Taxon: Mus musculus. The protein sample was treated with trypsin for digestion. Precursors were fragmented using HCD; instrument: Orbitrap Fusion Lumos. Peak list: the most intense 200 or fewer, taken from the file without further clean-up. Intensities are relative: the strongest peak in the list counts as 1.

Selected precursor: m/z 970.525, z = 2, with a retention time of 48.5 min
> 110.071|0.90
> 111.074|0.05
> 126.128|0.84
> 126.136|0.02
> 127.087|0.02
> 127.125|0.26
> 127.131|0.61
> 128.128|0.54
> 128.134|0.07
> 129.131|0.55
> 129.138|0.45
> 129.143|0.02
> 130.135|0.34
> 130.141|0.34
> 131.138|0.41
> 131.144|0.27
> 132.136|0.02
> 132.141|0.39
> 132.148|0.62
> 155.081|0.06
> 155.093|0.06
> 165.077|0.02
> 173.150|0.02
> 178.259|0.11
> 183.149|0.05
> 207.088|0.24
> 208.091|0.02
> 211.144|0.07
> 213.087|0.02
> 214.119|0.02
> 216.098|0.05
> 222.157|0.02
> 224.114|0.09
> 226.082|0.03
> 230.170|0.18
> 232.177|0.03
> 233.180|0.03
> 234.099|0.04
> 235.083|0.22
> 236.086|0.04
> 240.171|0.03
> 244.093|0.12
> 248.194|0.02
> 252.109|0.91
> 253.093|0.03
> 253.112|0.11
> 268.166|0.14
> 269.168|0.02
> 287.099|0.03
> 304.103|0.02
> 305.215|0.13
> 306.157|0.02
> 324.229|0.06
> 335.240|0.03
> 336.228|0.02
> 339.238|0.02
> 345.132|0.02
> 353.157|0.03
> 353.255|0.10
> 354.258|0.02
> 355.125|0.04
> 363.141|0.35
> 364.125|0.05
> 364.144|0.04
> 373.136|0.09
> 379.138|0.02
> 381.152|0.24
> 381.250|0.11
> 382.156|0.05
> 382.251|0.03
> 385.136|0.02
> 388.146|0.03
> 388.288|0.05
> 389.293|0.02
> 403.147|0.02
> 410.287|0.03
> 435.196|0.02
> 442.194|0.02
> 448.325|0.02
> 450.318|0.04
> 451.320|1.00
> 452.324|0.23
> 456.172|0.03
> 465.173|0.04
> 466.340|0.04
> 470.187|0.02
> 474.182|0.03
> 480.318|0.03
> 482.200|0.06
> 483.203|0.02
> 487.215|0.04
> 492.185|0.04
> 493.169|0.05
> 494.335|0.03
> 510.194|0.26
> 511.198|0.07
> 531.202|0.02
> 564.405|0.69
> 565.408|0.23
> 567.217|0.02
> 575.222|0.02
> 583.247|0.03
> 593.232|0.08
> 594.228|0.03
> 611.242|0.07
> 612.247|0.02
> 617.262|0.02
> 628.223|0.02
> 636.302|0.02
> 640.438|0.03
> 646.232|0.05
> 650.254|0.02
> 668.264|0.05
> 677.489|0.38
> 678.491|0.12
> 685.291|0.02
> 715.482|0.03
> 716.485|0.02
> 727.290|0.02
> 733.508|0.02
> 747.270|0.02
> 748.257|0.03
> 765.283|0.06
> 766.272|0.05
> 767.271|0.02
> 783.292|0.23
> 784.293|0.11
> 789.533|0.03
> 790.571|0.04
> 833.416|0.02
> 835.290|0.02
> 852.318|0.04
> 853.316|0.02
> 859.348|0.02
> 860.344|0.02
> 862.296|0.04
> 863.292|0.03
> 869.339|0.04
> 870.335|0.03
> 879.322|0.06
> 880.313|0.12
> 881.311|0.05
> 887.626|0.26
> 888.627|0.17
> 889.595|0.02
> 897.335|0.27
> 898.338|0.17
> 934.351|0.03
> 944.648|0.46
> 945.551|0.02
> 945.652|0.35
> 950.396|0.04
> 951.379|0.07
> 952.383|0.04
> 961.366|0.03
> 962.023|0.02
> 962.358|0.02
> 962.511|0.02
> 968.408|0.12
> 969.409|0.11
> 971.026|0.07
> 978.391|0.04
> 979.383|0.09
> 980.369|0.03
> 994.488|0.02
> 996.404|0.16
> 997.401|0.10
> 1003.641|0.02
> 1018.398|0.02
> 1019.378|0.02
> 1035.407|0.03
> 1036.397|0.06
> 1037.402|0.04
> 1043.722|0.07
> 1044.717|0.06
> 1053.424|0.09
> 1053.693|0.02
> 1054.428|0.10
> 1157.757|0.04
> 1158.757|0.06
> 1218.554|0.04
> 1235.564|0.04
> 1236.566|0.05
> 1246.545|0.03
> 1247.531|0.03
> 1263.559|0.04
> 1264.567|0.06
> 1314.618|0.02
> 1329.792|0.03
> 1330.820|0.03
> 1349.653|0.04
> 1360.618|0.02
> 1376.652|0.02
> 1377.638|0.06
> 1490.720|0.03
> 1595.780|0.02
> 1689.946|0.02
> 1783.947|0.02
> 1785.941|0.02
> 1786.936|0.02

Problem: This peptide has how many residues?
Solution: A total of 15 residues.

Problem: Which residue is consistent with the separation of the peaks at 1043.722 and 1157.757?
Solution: Spacing 114.035 -> asparagine (N), residue mass 114.043.

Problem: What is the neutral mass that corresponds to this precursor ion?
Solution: Applying (m/z − 1.00728) × 2 yields 1939.035 Da.

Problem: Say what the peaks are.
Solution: 451.320 is y1 +K(tmtpro) | 564.405 is y2 +I | 677.489 is y3 +I | 790.571 is y4 +L | 887.626 is y5 +P | 944.648 is y6 +G | 1043.722 is y7 +V | 1157.757 is y8 +N | 252.109 is b2 +HN | 381.152 is b3 +E | 510.194 is b4 +E | 611.242 is b5 +T | 668.264 is b6 +G | 783.292 is b7 +D | 897.335 is b8 +N | 996.404 is b9 +V | 1053.424 is b10 +G | 1263.559 is b12 +PL | 1376.652 is b13 +I | 234.099 is b2-H2O | 235.083 is b2-NH3 | 363.141 is b3-H2O | 364.125 is b3-NH3 | 492.185 is b4-H2O | 493.169 is b4-NH3 | 593.232 is b5-H2O | 650.254 is b6-H2O | 765.283 is b7-H2O | 766.272 is b7-NH3 | 879.322 is b8-H2O | 880.313 is b8-NH3 | 978.391 is b9-H2O | 979.383 is b9-NH3 | 1035.407 is b10-H2O | 1036.397 is b10-NH3 | 1246.545 is b12-NH3 | 224.114 is a2 | 353.157 is a3 | 482.200 is a4 | 583.247 is a5 | 869.339 is a8 | 968.408 is a9 | 1235.564 is a12 | 127.087 is int GP-CO | 155.081 is int GP | 183.149 is int PL-CO | 211.144 is int PL | 214.119 is int NV | 216.098 is int NE-CO | 226.082 is int NE-H2O | 244.093 is int NE | 268.166 is int GPL | 287.099 is int GDN | 324.229 is int PLI | 355.125 is int NEE-H2O | 373.136 is int NEE | 381.250 is int GPLI | 388.146 is int TGDN | 403.147 is int ETGD | 474.182 is int NEET | 110.071 is immonium H | 305.215 is tag ion | 126.128 is tag reporter | 126.136 is tag reporter | 127.125 is tag reporter | 127.131 is tag reporter | 128.128 is tag reporter | 128.134 is tag reporter | 129.131 is tag reporter | 129.138 is tag reporter | 129.143 is tag reporter | 130.135 is tag reporter | 130.141 is tag reporter | 131.138 is tag reporter | 131.144 is tag reporter | 132.136 is tag reporter | 132.141 is tag reporter | 132.148 is tag reporter | 111.074 is immonium H isotope | 236.086 is b2-NH3 isotope | 253.112 is b2 isotope | 269.168 is int GPL isotope | 364.144 is b3-H2O isotope | 382.156 is b3 isotope | 382.251 is int GPLI isotope | 452.324 is y1 isotope | 483.203 is a4 isotope | 511.198 is b4 isotope | 565.408 is y2 isotope | 612.247 is b5 isotope | 678.491 is y3 isotope | 767.271 is b7-NH3 isotope | 784.293 is b7 isotope | 870.335 is a8 isotope | 881.311 is b8-NH3 isotope | 888.627 is y5 isotope | 898.338 is b8 isotope | 945.652 is y6 isotope | 969.409 is a9 isotope | 997.401 is b9 isotope | 1037.402 is b10-NH3 isotope | 1044.717 is y7 isotope | 1054.428 is b10 isotope | 1236.566 is a12 isotope

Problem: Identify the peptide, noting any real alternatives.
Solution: HNEETGDNVGPLIIK(tmtpro)
Certainty: 99%
Not ruled out: nothing close

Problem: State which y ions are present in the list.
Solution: y1, y2, y3, y4, y5, y6, y7 and y8.